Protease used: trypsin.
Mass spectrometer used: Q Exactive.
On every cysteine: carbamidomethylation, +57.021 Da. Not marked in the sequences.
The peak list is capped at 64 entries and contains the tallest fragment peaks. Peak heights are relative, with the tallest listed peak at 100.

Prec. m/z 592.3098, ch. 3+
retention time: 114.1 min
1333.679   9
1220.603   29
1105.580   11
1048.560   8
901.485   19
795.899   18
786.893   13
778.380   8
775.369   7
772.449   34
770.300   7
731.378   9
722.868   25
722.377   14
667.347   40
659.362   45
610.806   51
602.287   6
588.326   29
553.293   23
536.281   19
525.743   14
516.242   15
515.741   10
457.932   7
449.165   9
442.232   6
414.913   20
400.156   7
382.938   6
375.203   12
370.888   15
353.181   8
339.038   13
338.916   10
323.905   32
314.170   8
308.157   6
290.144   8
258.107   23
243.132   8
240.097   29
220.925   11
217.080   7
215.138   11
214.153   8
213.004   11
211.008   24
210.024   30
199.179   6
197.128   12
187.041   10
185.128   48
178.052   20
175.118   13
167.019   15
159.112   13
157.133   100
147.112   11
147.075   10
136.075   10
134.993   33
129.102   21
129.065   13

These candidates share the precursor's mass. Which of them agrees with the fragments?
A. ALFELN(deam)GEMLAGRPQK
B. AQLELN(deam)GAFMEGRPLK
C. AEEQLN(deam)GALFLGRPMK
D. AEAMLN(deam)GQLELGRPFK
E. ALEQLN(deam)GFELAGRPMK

E: ALEQLN(deam)GFELAGRPMK.

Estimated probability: 99%
Assignments:
- int. AG, 129.07
- y_1-H2O, 129.10
- y_1, 147.11
- a_2, 157.13
- b_2, 185.13
- int. LE-CO, 215.14
- int. EQ-H2O, 240.10
- int. LE, 243.13
- int. EQ, 258.11
- b_3, 314.17
- y_3, 375.20
- b_4, 442.23
- int. N(deam)GFE, 449.17
- y_10 2+, 553.29
- y_5, 588.33
- y_11-NH3 2+, 602.29
- y_11 2+, 610.81
- y_6, 659.36
- y_12 2+, 667.35
- y_13-H2O 2+, 722.38
- y_13-NH3 2+, 722.87
- y_13 2+, 731.38
- y_7, 772.45
- y_14-H2O 2+, 786.89
- y_14 2+, 795.90
- y_8, 901.49
- y_9, 1048.56
- y_10, 1105.58
- y_11, 1220.60
- y_12, 1333.68